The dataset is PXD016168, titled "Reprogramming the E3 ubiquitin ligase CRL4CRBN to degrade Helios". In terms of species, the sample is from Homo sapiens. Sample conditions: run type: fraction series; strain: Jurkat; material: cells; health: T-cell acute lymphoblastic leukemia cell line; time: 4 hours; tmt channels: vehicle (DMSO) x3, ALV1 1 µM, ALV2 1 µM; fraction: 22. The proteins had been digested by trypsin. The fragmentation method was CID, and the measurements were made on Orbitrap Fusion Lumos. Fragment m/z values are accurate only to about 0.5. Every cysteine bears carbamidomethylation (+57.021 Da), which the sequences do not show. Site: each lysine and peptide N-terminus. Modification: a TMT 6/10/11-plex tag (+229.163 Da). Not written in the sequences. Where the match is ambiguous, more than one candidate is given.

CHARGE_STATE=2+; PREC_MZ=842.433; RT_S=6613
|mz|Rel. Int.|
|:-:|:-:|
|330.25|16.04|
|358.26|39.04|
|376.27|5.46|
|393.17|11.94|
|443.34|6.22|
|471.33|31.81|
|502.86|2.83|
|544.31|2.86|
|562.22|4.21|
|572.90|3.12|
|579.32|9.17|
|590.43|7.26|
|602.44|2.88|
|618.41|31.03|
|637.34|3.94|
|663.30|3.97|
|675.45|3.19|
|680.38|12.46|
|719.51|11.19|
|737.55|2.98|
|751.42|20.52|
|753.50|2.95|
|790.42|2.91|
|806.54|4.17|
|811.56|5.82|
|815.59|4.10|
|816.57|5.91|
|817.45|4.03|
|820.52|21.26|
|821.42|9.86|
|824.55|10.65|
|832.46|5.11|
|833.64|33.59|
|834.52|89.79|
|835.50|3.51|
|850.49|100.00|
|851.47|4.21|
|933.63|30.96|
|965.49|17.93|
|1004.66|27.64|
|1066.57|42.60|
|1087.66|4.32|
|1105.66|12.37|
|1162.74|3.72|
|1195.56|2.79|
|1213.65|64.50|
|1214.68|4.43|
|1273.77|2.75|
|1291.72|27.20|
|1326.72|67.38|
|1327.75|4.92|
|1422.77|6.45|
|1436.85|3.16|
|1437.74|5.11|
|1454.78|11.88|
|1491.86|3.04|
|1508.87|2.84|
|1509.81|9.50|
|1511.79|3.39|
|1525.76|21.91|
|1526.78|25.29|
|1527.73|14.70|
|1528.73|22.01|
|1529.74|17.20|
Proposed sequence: QLFTDVATGEMSR (99%)
Formula: C69[13C]4H119N18[15N]O24S | Matched intensity: 78% | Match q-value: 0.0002 | Source protein: Tetratricopeptide repeat protein 27 (TTC27, Q6P3X3) | Location: 804-816 | Organism: Homo sapiens | Neutral mass: 1682.851 Da
Ion assignments: y3 = 393.17; y5 = 579.32; y6 = 680.38; y7 = 751.42; y8 = 850.49; y9 = 965.49; y10 = 1066.57; y11 = 1213.65; y12 = 1326.72; b1 = 358.26; b2 = 471.33; b3 = 618.41; b4 = 719.51; b5 = 834.52; b6 = 933.63; b7 = 1004.66; b8 = 1105.66; b9 = 1162.74; b10 = 1291.72; b11 = 1422.77; b12 = 1509.81; y5-NH3 = 562.22; y6-NH3 = 663.30; y8-H2O = 832.46; y11-H2O = 1195.56; b5-H2O = 816.57; b8-H2O = 1087.66; b10-H2O = 1273.77; b12-H2O = 1491.86; a1 = 330.25; a2 = 443.34; a3 = 590.43; a5 = 806.54; prec-H2O++ = 833.64; b5 iso1 = 835.50; y8 iso1 = 851.47; y11 iso1 = 1214.68; y12 iso1 = 1327.75